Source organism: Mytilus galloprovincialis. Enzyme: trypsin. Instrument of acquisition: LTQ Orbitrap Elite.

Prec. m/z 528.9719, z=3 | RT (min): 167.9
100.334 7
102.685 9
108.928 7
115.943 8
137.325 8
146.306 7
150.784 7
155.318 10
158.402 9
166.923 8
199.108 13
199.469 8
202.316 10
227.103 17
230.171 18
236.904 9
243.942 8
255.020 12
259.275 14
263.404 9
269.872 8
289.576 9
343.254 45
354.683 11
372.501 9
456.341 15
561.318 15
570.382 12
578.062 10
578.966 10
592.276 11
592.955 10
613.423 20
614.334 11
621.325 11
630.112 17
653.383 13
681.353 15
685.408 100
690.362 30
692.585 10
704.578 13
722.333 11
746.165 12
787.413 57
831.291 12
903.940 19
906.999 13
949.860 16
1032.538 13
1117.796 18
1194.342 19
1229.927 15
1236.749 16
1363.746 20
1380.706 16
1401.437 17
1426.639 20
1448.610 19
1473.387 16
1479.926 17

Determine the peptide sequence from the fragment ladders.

With m/z 528.9719 and charge 3+, the precursor has a neutral mass of 1583.894 Da.

y-ion series, C-terminus onward, starting at 19.018 (water plus a proton):
y 561.318: +542.300 = unidentified residues
y 690.362: +129.044 = E
y 787.413: +97.051 = P
From the end of the y ladder to the whole peptide (MH+): 797.49 = unidentified residues

b series | from N-terminus | start H+ (1.007):
b1 343.254: +342.247 = L/I with the terminal +229.16
b2 456.341: +113.087 = L/I
b3 570.382: +114.041 = N
b4 685.408: +115.026 = D

From b 685.408, y 787.413 and the neutral mass: 113.09 = L/I

Combined: [TMT6plex]-LLNDLPE[542.300 Da]. These steps give only the mass of each gap. I and L are not distinguished.

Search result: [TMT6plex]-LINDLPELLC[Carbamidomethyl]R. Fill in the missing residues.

542.300 Da is LLC[Carbamidomethyl]R, whose residues add up to 542.300.
Its calculated mass is 1583.891 Da, and the precursor gives 1583.894.

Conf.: 99%
Peaks accounted for: 561.318 = y4, 690.362 = y5, 787.413 = y6, 343.254 = b1, 456.341 = b2, 570.382 = b3, 685.408 = b4, 230.171 = whole tag